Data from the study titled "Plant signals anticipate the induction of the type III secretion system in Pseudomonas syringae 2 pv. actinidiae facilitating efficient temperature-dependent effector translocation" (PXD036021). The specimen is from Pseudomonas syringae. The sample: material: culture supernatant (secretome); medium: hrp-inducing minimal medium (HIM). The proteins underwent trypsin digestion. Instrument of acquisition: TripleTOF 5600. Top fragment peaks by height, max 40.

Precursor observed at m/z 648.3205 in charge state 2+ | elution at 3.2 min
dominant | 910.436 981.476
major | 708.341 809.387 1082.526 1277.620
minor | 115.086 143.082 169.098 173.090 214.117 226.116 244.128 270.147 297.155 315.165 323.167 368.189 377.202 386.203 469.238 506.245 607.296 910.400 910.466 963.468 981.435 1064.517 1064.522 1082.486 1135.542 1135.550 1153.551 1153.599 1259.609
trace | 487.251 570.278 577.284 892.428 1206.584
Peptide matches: {"AAATATTTTETEK": 0.99}
Elemental formula: C52H90N14O24
Calculated monoisotopic mass: 1294.6252 Da
Precursor error: +0.9 ppm
Bond coverage: 9 of 12
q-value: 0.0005
Protein match: FlxA-like protein (YA0595_19035, A0AAW4E3L7)
Residues: 30-42
Measured neutral mass: 1294.626 Da
Explained peaks:
115.086: a2
143.082: b2
173.090: internal-AT
214.117: b3
244.128: internal-AAT
297.155: b4-H2O
315.165: b4
368.189: b5-H2O
377.202: y3
386.203: b5
469.238: b6-H2O
487.251: b6
506.245: y4
570.278: b7-H2O
577.284: y11^2+
607.296: y5
708.341: y6
809.387: y7
892.428: y8-H2O
910.436: y8
963.468: y9-H2O
981.476: y9
1064.517: y10-H2O
1082.526: y10
1135.550: y11-H2O
1153.551: y11
1206.584: y12-H2O